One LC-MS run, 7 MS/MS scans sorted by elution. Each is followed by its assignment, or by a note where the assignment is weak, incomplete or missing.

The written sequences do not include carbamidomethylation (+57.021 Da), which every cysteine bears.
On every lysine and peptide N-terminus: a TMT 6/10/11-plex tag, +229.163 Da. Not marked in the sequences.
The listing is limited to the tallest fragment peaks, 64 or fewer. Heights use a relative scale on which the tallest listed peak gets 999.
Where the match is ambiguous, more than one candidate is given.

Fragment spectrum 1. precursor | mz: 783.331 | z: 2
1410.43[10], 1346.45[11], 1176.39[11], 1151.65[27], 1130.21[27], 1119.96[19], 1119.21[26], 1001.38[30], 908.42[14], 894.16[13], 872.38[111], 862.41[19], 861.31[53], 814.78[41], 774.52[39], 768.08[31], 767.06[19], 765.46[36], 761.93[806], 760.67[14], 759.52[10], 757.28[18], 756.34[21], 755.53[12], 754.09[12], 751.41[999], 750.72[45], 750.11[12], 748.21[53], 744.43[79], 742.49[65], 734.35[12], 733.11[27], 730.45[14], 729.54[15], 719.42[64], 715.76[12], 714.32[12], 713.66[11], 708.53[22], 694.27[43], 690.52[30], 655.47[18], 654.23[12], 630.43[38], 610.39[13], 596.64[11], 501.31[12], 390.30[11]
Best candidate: CGYFDEEM(+15.99)NR [very likely]
Identified fragments:
694.27	y_5+
774.52	precursor-H2O++
872.38	b_5+
1001.38	b_6+

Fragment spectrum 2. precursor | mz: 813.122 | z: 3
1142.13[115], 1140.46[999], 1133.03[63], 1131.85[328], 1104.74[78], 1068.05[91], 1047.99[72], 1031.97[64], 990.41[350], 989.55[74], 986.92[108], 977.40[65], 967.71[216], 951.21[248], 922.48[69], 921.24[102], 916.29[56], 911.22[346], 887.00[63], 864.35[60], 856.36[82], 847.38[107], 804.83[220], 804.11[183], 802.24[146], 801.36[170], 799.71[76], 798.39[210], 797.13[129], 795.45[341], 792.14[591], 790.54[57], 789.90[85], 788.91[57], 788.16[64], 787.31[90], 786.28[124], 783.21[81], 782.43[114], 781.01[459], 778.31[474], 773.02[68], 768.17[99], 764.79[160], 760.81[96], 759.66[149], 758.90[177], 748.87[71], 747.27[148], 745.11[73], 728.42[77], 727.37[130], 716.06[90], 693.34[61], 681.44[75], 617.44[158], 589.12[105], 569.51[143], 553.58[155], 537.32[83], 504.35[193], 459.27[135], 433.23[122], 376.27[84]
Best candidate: REIVHIQAGQCGNQIGAK [toss-up]; or REIVHLQAGQCGNQIGAK [toss-up]
Leucine and isoleucine cannot be told apart here.
Identified fragments for the first candidate:
376.27	y_1+
504.35	y_3+
553.58	b_7++
589.12	b_8++
617.44	y_4+
681.44	b_10++
727.37	b_4+ or y_5-H2O+
781.01	b_12-H2O++
789.90	b_12++
856.36	y_14++
864.35	b_5+
911.22	b_14++
967.71	b_15++

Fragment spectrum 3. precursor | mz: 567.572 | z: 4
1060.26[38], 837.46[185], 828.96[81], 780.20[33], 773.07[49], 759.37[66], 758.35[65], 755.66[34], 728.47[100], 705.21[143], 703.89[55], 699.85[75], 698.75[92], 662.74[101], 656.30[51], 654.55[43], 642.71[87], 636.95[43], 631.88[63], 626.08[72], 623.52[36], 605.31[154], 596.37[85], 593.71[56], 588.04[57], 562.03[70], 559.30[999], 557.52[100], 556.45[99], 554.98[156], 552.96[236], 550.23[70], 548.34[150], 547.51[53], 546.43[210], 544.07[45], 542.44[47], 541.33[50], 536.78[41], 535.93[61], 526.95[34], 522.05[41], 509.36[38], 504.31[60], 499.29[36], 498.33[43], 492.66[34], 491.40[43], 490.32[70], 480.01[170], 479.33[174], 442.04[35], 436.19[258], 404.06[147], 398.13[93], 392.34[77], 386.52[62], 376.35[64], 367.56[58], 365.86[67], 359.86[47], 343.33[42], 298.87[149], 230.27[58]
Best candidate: IFPGNWDNHSHKK [very likely]
Identified fragments:
343.33	b_1+
376.35	y_1+
436.19	y_3++ or y_7-H2O+++
479.33	y_4++
490.32	b_2+
559.30	a_3+
605.31	y_6++
642.71	y_12+++
662.74	y_7++
755.66	y_8++
758.35	b_5+

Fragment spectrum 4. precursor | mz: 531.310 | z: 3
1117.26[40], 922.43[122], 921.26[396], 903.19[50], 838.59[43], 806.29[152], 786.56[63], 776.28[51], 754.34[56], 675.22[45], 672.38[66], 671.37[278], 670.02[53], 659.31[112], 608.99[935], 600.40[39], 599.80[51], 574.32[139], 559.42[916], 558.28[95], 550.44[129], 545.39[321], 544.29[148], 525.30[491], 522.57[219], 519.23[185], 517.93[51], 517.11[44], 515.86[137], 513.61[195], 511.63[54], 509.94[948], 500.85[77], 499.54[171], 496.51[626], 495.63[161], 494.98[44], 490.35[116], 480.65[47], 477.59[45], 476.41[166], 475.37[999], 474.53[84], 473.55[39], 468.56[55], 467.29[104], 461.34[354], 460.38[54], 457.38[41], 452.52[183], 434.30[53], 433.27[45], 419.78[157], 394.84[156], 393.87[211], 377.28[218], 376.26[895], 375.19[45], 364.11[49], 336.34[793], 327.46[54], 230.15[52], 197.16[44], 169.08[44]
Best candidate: QSLTM(+15.99)DPVVK [near certain]
Identified fragments:
336.34	y_4++
376.26	y_1+
377.28	y_1+ isotope
393.87	y_5++
461.34	b_6++
467.29	y_6++
475.37	y_2+
476.41	y_2+ isotope
500.85	b_7-H2O++
509.94	b_7++
517.93	y_7++
525.30	precursor-H2O+++
550.44	b_8-H2O++
558.28	b_3+
559.42	b_8++
574.32	y_3+ or y_8++
599.80	b_9-H2O++
608.99	b_9++
659.31	b_4+
671.37	y_4+
672.38	y_4+ isotope
786.56	y_5+
806.29	b_5+
921.26	b_6+
922.43	b_6+ isotope

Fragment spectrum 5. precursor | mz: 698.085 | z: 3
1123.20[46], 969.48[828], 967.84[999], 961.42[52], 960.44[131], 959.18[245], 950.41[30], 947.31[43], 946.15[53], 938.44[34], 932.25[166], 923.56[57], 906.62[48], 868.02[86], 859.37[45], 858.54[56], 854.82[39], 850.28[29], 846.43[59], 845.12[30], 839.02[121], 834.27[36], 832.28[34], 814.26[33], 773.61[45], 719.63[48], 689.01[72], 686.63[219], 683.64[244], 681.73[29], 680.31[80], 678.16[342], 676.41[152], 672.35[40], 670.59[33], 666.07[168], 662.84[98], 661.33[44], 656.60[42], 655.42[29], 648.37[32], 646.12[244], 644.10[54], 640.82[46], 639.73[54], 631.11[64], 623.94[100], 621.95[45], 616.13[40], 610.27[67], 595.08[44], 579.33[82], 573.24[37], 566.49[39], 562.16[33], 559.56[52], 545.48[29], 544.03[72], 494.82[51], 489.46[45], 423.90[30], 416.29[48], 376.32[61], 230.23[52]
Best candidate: GEMTALREELKK [near certain]
Identified fragments:
376.32	y_1+
416.29	b_2+
494.82	b_7++
623.94	b_9++
631.11	y_6++
648.37	b_4+
773.61	y_9++
839.02	y_10++

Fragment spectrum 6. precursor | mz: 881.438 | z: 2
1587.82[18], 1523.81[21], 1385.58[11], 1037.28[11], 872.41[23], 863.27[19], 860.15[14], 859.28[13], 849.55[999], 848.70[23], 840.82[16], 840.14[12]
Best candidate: M(+15.99)YNAYGLITAEDR [very likely]
Identified fragments:
872.41	precursor-H2O++

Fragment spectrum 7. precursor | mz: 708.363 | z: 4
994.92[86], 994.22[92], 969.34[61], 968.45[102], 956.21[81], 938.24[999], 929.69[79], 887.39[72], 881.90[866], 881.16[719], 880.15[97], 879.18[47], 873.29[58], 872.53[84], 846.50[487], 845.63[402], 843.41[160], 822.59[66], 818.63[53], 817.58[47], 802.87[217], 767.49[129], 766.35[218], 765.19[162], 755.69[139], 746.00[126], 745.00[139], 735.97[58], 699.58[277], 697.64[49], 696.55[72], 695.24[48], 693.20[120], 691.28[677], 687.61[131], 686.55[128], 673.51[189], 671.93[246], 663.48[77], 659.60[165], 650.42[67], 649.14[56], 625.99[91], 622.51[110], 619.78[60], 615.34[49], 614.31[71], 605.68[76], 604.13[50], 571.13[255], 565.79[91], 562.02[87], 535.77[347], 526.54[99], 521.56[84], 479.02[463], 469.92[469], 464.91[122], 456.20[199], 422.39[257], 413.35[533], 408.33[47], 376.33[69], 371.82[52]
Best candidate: HTCGGTLIASNFVLTAAHCISNTR [very likely]
Identified fragments:
371.82	b_5++
422.39	b_6++
479.02	b_7++
535.77	b_8++ or y_14+++
565.79	y_10++
571.13	b_9++
614.31	b_10++
622.51	y_11++
625.99	y_17+++
671.93	y_12++
745.00	b_12++
802.87	y_14++
843.41	b_6+
845.63	y_15++
881.90	y_16++
887.39	y_7+
938.24	y_17++
994.92	y_18++

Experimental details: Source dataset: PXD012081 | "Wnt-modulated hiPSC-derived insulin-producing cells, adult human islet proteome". Species of origin: Homo sapiens. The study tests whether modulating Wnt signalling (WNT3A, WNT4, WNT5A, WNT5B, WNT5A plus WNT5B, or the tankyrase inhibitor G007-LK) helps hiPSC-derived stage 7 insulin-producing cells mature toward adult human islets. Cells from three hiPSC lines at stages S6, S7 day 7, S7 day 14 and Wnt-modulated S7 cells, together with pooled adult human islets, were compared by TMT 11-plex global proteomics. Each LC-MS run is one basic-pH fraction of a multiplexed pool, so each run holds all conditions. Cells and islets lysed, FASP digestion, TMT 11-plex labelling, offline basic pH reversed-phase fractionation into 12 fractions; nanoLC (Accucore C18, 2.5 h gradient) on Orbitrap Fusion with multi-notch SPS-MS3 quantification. The sample: run type: fraction series; material: hiPSC-derived pancreatic endocrine cells and adult pancreatic islets (mixed in TMT pool); extract: basic pH reversed-phase peptide fraction. Protease for the digest: trypsin. Tandem mass spectra were obtained on Orbitrap Fusion by means of CID fragmentation. MS2 resolution: low (0.5 m/z tolerance).